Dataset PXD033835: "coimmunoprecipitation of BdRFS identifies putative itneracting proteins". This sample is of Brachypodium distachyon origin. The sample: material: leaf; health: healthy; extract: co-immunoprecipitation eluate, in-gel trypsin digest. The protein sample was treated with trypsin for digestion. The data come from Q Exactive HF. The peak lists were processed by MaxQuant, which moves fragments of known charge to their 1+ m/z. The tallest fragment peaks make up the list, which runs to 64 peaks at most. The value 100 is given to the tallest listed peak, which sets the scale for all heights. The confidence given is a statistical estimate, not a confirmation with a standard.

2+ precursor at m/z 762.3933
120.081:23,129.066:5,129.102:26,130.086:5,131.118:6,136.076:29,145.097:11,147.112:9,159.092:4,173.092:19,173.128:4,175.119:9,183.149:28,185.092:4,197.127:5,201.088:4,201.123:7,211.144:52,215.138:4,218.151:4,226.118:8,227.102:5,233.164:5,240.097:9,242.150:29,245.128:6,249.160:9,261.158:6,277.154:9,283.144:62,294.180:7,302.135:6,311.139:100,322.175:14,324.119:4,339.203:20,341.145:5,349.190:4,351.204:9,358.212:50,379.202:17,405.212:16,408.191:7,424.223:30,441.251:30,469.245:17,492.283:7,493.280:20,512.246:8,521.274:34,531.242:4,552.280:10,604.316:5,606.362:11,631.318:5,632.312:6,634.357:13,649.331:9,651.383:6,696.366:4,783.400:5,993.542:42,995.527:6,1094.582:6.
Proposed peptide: TAEQTPLSALYMAK
Probability: 99%
Close rivals: n/a
Modified residues: none
Calculated mass: 1522.7701 Da
Mass error: +1.3 ppm
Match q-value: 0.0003
Species: Brachypodium distachyon
Neutral mass: 1522.772 Da
Labelled peaks: y1 (147.112), y2 (218.151), y3 (349.190), y4 (512.246), y6 (696.366), y7 (783.400), y9 (993.542), y10 (1094.582), b2 (173.092), b3 (302.135), b5 (531.242), y1-H2O (129.102), y1-NH3 (130.086), y2-NH3 (201.123), a2 (145.097), imm(Y) (136.076)